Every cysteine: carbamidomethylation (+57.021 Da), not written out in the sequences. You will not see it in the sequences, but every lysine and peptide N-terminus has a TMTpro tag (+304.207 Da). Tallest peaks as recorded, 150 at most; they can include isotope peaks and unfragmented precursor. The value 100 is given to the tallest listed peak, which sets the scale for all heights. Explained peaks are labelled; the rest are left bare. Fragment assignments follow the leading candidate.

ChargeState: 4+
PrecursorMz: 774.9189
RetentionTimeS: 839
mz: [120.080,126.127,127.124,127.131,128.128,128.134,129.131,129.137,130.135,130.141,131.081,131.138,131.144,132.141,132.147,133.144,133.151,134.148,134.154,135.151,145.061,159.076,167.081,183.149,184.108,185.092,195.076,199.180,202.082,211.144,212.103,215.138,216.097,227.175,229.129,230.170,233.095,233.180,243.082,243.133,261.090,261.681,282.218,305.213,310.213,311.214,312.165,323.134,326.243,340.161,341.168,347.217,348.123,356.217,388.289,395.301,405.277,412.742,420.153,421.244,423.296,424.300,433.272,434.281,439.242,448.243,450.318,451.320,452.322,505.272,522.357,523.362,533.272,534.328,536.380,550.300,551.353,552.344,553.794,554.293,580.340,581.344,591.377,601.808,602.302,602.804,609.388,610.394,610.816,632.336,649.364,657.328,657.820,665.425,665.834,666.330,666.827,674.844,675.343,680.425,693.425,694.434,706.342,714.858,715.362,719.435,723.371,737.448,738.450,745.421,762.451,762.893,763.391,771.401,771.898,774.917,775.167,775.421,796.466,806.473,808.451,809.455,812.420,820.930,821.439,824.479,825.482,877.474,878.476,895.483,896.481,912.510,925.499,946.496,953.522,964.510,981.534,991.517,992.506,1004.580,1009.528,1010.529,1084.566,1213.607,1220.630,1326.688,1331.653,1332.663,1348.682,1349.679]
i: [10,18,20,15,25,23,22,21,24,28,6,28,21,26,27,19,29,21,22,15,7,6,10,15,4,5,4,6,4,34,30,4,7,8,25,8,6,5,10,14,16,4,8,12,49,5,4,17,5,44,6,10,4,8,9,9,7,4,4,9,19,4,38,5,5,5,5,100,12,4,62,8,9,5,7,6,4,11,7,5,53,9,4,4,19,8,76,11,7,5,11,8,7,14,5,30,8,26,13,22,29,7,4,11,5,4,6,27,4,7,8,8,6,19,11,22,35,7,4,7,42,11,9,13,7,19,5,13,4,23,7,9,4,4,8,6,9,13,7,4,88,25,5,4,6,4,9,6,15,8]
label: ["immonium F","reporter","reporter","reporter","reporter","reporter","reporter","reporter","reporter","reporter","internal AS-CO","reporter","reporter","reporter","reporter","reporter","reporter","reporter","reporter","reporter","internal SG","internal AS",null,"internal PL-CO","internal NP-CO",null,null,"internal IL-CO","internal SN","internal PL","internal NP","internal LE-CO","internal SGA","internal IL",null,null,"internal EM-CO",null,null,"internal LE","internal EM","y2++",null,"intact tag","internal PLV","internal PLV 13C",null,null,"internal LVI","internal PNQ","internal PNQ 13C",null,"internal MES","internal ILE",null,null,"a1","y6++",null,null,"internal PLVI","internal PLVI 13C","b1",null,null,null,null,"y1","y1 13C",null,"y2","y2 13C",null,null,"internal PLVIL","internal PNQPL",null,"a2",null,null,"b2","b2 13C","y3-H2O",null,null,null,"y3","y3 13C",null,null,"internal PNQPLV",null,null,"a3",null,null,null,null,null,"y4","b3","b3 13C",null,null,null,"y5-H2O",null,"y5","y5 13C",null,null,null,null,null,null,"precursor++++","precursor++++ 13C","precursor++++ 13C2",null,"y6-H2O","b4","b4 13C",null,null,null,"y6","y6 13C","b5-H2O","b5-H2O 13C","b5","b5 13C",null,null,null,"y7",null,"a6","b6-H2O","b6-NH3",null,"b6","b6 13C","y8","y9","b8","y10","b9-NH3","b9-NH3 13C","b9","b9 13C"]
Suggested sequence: QFIDSNPNQPLVILEMESGASAK (0.99)
Mods: only the fixed ones | Calculated monoisotopic mass: 3095.6458 Da | Error: +0.2 ppm | Intensity explained: 78% | Backbone bonds with an ion: 18 of 22 | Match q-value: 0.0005

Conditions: Material from Homo sapiens was analysed. Sample details: run type: fraction series; material: spinal cord tissue; extract: high-pH reversed-phase peptide fraction; fraction: 87. Peptides were generated by digestion with trypsin. The measurements used Orbitrap Astral as the mass spectrometer and HCD for fragmentation.